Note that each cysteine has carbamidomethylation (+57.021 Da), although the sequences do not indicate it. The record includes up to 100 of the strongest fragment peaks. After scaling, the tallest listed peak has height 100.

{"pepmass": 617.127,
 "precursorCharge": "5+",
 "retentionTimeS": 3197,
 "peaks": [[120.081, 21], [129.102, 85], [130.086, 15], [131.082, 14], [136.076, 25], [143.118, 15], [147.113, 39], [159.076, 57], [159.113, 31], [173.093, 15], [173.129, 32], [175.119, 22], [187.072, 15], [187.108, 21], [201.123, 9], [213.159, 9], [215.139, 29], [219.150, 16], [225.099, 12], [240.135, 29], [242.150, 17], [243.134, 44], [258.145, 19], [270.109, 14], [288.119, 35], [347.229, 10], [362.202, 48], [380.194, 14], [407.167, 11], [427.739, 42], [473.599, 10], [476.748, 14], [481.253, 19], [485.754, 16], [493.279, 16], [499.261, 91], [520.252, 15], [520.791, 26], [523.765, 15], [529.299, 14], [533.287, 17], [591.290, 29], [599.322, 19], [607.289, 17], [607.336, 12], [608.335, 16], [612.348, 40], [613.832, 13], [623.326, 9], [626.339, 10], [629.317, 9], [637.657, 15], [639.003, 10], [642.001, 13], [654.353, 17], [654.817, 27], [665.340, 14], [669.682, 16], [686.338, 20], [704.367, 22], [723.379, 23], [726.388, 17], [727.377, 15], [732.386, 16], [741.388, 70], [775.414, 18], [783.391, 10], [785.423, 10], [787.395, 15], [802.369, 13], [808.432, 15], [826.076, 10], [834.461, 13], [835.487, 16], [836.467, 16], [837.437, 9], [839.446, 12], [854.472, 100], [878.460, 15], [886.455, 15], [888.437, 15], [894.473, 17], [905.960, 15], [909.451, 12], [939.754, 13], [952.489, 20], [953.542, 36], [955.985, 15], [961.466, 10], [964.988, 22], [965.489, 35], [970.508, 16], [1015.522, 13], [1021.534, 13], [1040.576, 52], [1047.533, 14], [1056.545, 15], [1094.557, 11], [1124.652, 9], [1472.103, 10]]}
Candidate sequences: {"TGELEKETAPLRKDADSSISVLEIHSQK": "firm"}
Mods: none; Molecular formula: C131H221N37O48; Monoisotopic mass: 3080.5990 Da; Matched intensity: 58%; Cleavages seen: 13 of 27
Peak annotations: 147.11: y1+, 362.20: y3+, 499.26: y4+, 612.35: y5+, 741.39: y6+, 854.47: y7+, 427.74: y7++, 953.54: y8+, 1040.58: y9+, 520.79: y9++, 894.47: y24+++, 159.08: b2+, 288.12: b3+, 888.44: b8+, 964.99: b18++, 1021.53: b19++, 129.10: y1-H2O+, 130.09: y1-NH3+, 258.15: y2-NH3+, 173.09: y3-NH3++, 481.25: y4-H2O+, 723.38: y6-H2O+, 836.47: y7-H2O+, 837.44: y7-NH3+, 270.11: b3-H2O+, 520.25: b10-NH3++, 654.35: b12-H2O++, 955.99: b18-H2O++, 131.08: a2+, 159.11: internal-SV-CO, 173.13: internal-SI-CO, 187.07: internal-GE, 187.11: internal-SV, 201.12: internal-SI, 213.16: internal-VL, 215.14: internal-EL-CO, 225.10: internal-HS, 243.13: internal-EL, 380.19: internal-EIH, 493.28: internal-LEIH, 965.49: b18++ iso1

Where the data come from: The analysed material came from Homo sapiens. Proteins were cut into peptides with trypsin. Fragmented using HCD.